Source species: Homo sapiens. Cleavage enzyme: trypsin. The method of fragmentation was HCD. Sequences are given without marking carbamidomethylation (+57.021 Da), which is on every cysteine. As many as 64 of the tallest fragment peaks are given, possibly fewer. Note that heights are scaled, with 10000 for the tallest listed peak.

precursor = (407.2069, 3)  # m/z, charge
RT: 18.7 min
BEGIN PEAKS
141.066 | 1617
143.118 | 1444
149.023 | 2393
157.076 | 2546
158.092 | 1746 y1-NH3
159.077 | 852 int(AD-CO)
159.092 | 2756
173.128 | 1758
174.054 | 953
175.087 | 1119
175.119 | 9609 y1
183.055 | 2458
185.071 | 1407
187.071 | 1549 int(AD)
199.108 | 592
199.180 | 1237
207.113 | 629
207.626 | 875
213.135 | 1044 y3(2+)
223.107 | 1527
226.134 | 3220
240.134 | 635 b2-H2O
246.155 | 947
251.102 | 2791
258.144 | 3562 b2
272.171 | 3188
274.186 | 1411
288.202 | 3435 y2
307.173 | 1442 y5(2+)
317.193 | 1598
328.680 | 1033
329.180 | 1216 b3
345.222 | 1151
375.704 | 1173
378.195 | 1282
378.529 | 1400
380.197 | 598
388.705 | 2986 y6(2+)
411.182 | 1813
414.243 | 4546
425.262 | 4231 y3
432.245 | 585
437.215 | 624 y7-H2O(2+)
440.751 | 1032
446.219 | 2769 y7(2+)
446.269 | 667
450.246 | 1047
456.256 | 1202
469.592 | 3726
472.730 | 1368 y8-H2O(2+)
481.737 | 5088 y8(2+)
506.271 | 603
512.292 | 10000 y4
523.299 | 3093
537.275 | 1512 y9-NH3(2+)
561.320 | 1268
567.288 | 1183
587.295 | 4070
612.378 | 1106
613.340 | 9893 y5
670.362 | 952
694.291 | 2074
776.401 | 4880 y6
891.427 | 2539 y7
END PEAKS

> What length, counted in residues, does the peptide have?
A total of 10 residues.

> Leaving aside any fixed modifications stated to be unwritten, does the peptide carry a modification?
Yes, namely acetylation on the N-terminus.

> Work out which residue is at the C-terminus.
Residue: arginine (R).

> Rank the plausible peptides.
[Acetyl]-SKADYTSHLR
Estimated confidence: very high, 99%

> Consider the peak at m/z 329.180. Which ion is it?
You are looking at b3 at m/z 329.180, which corresponds to the first 3 residues (SKA), charge 1+.